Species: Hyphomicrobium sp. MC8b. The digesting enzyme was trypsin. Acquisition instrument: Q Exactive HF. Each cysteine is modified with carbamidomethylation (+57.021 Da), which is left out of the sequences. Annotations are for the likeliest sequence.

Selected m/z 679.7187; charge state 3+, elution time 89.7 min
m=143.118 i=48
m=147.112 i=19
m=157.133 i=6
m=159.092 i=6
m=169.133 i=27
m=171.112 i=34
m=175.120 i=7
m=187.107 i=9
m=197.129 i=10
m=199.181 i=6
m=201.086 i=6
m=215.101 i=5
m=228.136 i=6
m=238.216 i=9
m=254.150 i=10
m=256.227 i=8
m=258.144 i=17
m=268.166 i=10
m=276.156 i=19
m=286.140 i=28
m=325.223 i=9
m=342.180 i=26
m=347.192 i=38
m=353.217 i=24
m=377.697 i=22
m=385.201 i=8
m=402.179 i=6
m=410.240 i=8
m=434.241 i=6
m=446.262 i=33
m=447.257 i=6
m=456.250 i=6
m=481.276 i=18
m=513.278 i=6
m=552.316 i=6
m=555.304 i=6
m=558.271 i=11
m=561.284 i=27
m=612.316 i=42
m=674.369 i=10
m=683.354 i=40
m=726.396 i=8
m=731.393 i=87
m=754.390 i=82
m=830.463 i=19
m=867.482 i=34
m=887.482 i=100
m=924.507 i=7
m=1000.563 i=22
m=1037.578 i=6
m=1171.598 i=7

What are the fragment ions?
- y_1 +K, 147.11
- y_2 +E, 276.16
- y_3 +A, 347.19
- y_4 +V, 446.26
- y_5 +D, 561.28
- y_6 +I, 674.37
- y_7 +G, 731.39
- y_8 +V, 830.46
- y_9 +G, 887.48
- y_10 +L, 1000.56
- b_2 +AV, 171.11
- b_3 +P, 268.17
- b_11, 924.51
- b_12 +L, 1037.58
- y_2-18, 258.14
- a_2, 143.12
- internal VP-28, 169.13
- internal DV-28, 187.11
- internal VP, 197.13
- internal AE, 201.09
- internal DV, 215.10
- internal VGA, 228.14
- internal PVG, 254.15
- internal GID, 286.14
- internal VPVG, 353.22
- internal PVGVG, 410.24
- internal PVGVGA, 481.28

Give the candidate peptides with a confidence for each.
AVPVGVGAMAALLGVGIDVAEK
How sure: 99%

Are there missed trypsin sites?
No missed cleavages.